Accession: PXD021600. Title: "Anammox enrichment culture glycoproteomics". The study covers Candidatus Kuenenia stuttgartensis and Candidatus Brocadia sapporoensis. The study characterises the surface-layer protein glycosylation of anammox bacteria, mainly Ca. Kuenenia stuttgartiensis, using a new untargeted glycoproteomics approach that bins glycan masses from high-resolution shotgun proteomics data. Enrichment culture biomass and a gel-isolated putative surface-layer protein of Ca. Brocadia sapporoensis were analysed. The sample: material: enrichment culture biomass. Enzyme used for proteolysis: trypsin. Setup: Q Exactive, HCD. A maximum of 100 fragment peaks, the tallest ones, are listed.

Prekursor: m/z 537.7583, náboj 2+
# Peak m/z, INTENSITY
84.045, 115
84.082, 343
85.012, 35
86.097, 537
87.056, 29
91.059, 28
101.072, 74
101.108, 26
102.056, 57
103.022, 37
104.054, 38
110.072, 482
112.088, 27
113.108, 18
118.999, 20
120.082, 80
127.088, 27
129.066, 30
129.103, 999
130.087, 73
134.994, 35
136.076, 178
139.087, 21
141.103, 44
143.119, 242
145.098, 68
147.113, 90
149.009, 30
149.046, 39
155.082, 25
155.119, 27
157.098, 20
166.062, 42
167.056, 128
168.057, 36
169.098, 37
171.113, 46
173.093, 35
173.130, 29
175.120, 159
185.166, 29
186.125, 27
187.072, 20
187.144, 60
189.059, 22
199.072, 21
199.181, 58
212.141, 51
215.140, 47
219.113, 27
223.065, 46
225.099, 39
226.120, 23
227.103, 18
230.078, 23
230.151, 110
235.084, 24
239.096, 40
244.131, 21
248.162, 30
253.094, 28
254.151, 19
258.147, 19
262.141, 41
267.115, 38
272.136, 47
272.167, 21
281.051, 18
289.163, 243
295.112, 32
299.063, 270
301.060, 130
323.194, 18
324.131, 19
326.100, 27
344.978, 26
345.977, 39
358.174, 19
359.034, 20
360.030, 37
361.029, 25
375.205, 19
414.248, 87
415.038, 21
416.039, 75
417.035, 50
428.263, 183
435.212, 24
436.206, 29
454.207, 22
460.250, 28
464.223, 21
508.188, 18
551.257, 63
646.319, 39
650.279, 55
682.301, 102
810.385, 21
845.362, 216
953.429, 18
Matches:
  TKYMFDNR (prob. 0.98)
Modifications: none | Molecular formula: C47H71N13O14S | Bonds covered: 5 of 7 | Protein's organism: Kuenenia stuttgartiensis
Peak assignments: 175.120 y1; 289.163 y2; 551.257 y4; 682.301 y5; 845.362 y6; 230.151 b2; 272.136 y2-NH3; 212.141 b2-H2O; 375.205 b3-H2O; 84.082 imm. K-NH3; 87.056 imm. N; 101.108 imm. K; 104.054 imm. M; 112.088 imm. R-NH3; 120.082 imm. F; 136.076 imm. Y